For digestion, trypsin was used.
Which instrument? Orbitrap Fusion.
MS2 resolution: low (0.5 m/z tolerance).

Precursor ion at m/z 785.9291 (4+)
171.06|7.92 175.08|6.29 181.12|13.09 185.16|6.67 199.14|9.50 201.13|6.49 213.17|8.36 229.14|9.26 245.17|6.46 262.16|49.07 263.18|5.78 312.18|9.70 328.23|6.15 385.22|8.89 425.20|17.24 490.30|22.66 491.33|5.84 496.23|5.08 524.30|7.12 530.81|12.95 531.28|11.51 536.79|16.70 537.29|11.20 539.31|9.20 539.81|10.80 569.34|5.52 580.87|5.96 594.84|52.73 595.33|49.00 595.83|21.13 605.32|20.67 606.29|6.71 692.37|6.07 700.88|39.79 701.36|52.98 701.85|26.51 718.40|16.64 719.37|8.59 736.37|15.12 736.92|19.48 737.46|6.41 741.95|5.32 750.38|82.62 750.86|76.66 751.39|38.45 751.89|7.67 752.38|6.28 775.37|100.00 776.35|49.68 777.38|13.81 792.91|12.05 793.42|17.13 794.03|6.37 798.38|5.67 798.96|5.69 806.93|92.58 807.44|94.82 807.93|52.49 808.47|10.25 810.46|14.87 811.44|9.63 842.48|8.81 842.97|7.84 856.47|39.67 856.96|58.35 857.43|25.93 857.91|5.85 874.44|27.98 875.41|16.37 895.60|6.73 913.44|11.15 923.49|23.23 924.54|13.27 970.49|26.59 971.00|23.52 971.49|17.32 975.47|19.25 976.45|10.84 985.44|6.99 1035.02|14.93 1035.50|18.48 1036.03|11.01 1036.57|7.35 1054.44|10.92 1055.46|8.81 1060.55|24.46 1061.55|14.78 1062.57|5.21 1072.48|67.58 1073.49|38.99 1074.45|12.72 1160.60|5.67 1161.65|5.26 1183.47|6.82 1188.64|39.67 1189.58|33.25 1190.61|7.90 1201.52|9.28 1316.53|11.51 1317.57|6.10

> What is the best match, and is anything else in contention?
RLDLAAGLLHQPDVLVLDEPTVGLDIDSR
Certainty: 99%

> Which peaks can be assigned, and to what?
y7 = 775.37, b15^2 = 807.44, b14^2 = 750.38, y10 = 1072.48, b16^2 = 856.96, b11^2 = 594.84, y7 isotope = 776.35, y2 = 262.16, b13^2 = 700.88, b11 = 1188.64, y10 isotope = 1073.49, b11 isotope = 1189.58, y8 = 874.44, b18^2 = 970.49, b10 = 1060.55, b9 = 923.49, y4 = 490.30, y5 = 605.32, y9 = 975.47, b19^2 = 1035.50, b8-NH3 = 793.42, y10^2 = 536.79, y6 = 718.40, y8 isotope = 875.41, b8 = 810.46, b10 isotope = 1061.55, b9 isotope = 924.54, b10^2 = 530.81, y12 = 1316.53, y9 isotope = 976.45, b8 isotope = 811.44, y11 = 1201.52, b3 = 385.22, y6 isotope = 719.37, y5 isotope = 606.29, y2-NH3 = 245.17, y1 = 175.08, y12 isotope = 1317.57, y4 isotope = 491.33, b5 = 569.34